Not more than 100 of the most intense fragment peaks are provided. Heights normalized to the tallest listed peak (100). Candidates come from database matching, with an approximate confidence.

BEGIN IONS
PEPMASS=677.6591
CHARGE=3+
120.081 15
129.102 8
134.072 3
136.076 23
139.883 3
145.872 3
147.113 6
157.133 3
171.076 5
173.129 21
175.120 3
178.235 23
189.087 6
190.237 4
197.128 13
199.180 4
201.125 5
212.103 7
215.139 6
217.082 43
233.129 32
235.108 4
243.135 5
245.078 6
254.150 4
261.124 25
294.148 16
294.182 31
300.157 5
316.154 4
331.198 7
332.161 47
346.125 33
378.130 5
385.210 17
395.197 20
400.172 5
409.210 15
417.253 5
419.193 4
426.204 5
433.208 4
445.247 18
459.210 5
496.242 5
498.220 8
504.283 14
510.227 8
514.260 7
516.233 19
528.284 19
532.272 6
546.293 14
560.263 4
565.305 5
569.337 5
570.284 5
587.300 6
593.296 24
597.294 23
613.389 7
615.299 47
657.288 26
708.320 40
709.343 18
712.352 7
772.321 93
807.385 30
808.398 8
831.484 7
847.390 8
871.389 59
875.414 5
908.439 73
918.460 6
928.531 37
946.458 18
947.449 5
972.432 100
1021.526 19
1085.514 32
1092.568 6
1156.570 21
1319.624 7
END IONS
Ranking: {"TDELGVPYAITVDFDTM[+15.9949]K": 0.99}
Modified residues: oxidation on M17
Elemental formula: C90H139N19O32S
Explained intensity: 77%
Backbone bonds with an ion: 16 of 17
From protein: Glycine--tRNA ligase (LOC113494610, A0A7E5VKI3)
Species: Trichoplusia ni
Observed mass: 2029.955 Da
Order taken from the database: T1-D2
Ions assigned: 147.113 -> y1 | 294.148 -> y2 | 395.197 -> y3 | 510.227 -> y4 | 657.288 -> y5 | 772.321 -> y6 | 871.389 -> y7 | 972.432 -> y8 | 1085.514 -> y9 | 1156.570 -> y10 | 1319.624 -> y11 | 217.082 -> b2 | 346.125 -> b3 | 459.210 -> b4 | 516.233 -> b5 | 615.299 -> b6 | 712.352 -> b7 | 875.414 -> b8 | 946.458 -> b9 | 129.102 -> y1-18 | 331.198 -> y3-64 | 593.296 -> y5-64 | 708.320 -> y6-64 | 807.385 -> y7-64 | 908.439 -> y8-64 | 1021.526 -> y9-64 | 498.220 -> b5-18 | 597.294 -> b6-18 | 189.087 -> a2 | 918.460 -> a9 | 173.129 -> int. TV-28 | 197.128 -> int. VP | 201.125 -> int. TV | 215.139 -> int. IT | 233.129 -> int. PY-28 | 235.108 -> int. YA | 243.135 -> int. EL | 245.078 -> int. DE | 254.150 -> int. GVP | 261.124 -> int. PY | 300.157 -> int. ELG | 332.161 -> int. PYA | 378.130 -> int. DFD | 445.247 -> int. PYAI | 546.293 -> int. PYAIT | 120.081 -> imm. F | 136.076 -> imm. Y

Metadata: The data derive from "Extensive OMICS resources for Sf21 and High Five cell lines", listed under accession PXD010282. The study covers Spodoptera frugiperda and Trichoplusia ni. The sample: strain: High Five; material: cells; extract: tryptic peptides, high pH reversed-phase prefractionated; method: MaxQuant Andromeda peak list, HCD FTMS. Digest: trypsin. Multiply charged fragments may be listed at their singly charged m/z, since the data were charge-deconvoluted.